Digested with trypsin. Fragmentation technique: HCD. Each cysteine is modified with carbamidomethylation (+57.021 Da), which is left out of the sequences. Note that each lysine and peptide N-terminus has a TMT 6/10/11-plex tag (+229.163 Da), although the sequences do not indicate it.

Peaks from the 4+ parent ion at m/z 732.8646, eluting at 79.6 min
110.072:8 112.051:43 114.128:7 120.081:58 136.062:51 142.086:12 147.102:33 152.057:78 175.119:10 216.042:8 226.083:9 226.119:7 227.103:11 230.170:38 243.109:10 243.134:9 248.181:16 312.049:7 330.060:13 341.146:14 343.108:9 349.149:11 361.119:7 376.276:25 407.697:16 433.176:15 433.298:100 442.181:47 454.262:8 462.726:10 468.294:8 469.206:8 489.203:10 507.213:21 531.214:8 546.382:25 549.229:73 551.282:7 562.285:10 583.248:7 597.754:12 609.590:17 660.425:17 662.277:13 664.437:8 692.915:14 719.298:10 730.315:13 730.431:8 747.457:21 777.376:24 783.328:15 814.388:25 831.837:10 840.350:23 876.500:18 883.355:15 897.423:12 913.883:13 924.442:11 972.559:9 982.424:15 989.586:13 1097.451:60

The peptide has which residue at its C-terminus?
Lysine (K).

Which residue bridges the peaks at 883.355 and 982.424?
The spacing of 99.069 matches valine (V), whose residue mass is 99.068.

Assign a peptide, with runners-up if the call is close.
SHY(ph)ADVDPENQNFLLESNLGK (very high)

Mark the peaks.
110.072,H immonium
120.081,F immonium
216.042,Y(ph) immonium
227.103,PE internal
230.170,intact tag
243.109,NQ internal
243.134,LE internal
341.146,PEN internal
349.149,b3²⁺
376.276,y1
433.176,b5-H2O²⁺
433.298,y2
442.181,b5²⁺
454.262,b2
469.206,PENQ internal
546.382,y3
549.229,b7²⁺
583.248,PENQN internal
597.754,b8²⁺
660.425,y4
662.277,b9²⁺
719.298,b10²⁺
730.315,PENQNF internal
730.431,y5-NH3
747.457,y5
783.328,b11²⁺
831.837,b12-NH3²⁺
840.350,b12²⁺
876.500,y6
883.355,b5
913.883,b13²⁺
972.559,y7-NH3
982.424,b6
989.586,y7
1097.451,b7